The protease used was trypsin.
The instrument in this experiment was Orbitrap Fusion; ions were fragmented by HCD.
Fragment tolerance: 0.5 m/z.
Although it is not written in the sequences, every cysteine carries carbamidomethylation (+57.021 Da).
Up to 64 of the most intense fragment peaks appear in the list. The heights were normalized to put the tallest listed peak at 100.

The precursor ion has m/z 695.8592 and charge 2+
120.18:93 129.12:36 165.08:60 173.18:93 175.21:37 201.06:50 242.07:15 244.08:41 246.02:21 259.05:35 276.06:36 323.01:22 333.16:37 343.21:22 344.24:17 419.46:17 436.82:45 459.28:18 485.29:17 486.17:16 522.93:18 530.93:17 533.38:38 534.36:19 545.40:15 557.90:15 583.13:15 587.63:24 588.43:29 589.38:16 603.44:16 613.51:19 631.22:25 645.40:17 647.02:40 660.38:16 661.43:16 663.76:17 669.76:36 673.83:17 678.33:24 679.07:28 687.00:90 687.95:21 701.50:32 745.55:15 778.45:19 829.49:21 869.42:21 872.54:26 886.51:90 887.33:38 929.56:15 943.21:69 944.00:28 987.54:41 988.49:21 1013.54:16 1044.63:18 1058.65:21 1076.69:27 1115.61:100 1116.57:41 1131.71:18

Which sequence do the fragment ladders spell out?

Given a precursor m/z of 695.8592 and a charge of 2+, the neutral mass equals 1389.704 Da.

Reading from the C-terminal end, the y series starts at water plus a proton (19.018):
y1 175.21: +156.19 = R
y 459.28: +284.07 = a gap that could be F + H, or H + M(+15.99), or K/Q + R
y 588.43: +129.15 = E
y 701.50: +113.07 = L/I
y 829.49: +127.99 = K/Q
y 886.51: +57.02 = G
y 987.54: +101.03 = T
y 1058.65: +71.11 = A
y 1115.61: +56.96 = G
From the final y ion to the full peptide (MH+): 275.10 = a gap that could be C(+57.02) + D, or F + K/Q, or K/Q + M(+15.99)

b series, read from the N-terminus, starting from a proton (1.007):
b2 276.06: +275.05 = a gap that could be C(+57.02) + D, or F + K/Q, or K/Q + M(+15.99)
b3 333.16: +57.10 = G

Result: [gap 275.05]GATG(K/Q)LE[gap 284.07]R, incomplete where a mass is shown. Any L could be I.

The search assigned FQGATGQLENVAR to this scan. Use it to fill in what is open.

FQ weighs 275.127, for the gap of 275.05.
NVA weighs 284.148, for the gap of 284.07.
The whole peptide comes to 1389.700 Da, against 1389.704 measured.

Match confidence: 0.99
Peak annotations: y1 (175.21), y4 (459.28), y5 (588.43), y6 (701.50), y7 (829.49), y8 (886.51), y9 (987.54), y10 (1058.65), y11 (1115.61), b2 (276.06), b3 (333.16), b2-17 (259.05), precursor-18^2+ (687.00), y8 M+1 (887.33), y9 M+1 (988.49), y11 M+1 (1116.57)